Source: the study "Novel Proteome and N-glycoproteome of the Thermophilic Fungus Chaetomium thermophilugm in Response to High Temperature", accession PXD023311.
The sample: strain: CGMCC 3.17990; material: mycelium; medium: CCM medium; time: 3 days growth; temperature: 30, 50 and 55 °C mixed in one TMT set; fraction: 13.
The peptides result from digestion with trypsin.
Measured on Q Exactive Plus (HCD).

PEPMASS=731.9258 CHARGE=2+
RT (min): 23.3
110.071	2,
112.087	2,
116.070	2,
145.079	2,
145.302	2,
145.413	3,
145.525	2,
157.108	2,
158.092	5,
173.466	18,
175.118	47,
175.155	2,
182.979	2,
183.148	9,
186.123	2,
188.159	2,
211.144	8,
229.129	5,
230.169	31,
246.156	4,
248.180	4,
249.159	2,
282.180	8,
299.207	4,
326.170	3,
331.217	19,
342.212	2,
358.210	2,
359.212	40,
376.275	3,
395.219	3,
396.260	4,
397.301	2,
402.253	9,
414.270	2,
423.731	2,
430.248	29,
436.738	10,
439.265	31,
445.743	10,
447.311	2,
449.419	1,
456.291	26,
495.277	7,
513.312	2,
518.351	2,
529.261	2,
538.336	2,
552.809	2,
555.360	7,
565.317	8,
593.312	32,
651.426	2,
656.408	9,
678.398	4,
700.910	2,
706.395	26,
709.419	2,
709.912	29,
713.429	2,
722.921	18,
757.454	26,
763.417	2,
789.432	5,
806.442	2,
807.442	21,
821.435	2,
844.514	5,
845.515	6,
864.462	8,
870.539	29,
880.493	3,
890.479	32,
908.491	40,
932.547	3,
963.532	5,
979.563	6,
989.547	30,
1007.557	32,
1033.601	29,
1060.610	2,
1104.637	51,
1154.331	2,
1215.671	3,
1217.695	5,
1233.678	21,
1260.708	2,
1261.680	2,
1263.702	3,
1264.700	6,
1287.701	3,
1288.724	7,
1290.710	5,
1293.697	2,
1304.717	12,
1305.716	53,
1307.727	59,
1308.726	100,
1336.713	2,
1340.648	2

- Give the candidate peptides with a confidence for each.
  * [TMT6plex]-EAYLTTVPLAR - near certain

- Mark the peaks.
  1104.637 y10; 175.118 y1; 908.491 b6; 359.212 b1; 593.312 b3; 890.479 b6-H2O; 1007.557 b7; 439.265 y4-NH3; 230.169 tag ion; 989.547 b7-H2O; 1033.601 y9; 870.539 y8; 430.248 b2; 706.395 b4; 456.291 y4; 757.454 y7; 807.442 b5; 331.217 a1; 722.921 prec-H2O²⁺; 402.253 a2; 183.148 internal-PL-CO; 656.408 y6; 211.144 internal-PL; 282.180 internal-PLA; 565.317 a3; 1288.724 b10; 555.360 y5; 979.563 a7; 229.129 y2-NH3; 158.092 y1-NH3; 789.432 b5-H2O; 1217.695 b9; 246.156 y2; 678.398 a4; 880.493 a6; 157.108 y1-H2O; 112.087 R-NH3 immonium; 538.336 y5-NH3; 342.212 y3-NH3

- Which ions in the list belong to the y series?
  y1, y2, y4, y5, y6, y7, y8, y9 and y10.